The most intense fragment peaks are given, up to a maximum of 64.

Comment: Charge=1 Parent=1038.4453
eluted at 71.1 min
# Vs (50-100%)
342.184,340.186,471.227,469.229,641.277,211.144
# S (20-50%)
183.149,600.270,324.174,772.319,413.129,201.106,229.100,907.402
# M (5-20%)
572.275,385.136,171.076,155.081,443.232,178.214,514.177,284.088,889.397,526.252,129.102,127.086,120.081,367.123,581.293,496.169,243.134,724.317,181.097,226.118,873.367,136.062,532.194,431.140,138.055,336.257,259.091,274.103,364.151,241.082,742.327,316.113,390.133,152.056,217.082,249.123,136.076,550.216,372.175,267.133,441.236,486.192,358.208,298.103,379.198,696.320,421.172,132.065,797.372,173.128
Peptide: MPLEEGDTF
Assignment confidence: confident, 99%
PTMs: none; Formula: C45H67N9O17S; Error: +0.4 ppm; Bonds covered: 7 of 8; Taxon: Homo sapiens; Measured neutral mass: 1037.438 Da
Peak identities:
mz,ion
342.184,b3
340.186,int. PLE
471.227,b4
469.229,int. PLEE
641.277,int. PLEEGD
600.270,b5
772.319,b7
201.106,a2
229.100,b2
907.402,y8
572.275,a5
443.232,a4
889.397,y8-H2O
526.252,int. PLEEG
120.081,imm(F)
873.367,b8
431.140,int. EEGD
274.103,int. GDT
364.151,y3-H2O
316.113,int. EEG
249.123,y2-H2O
550.216,y5-H2O
372.175,int. LEE
267.133,y2
298.103,int. EEG-H2O
421.172,y4-H2O

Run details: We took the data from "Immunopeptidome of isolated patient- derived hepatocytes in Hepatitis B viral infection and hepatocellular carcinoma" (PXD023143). Sample from Homo sapiens. Sample conditions: extract: HLA-I bound peptides (immunoprecipitation). Prep note: protease digestion skipped. Run on Orbitrap Fusion Lumos, fragmented with HCD.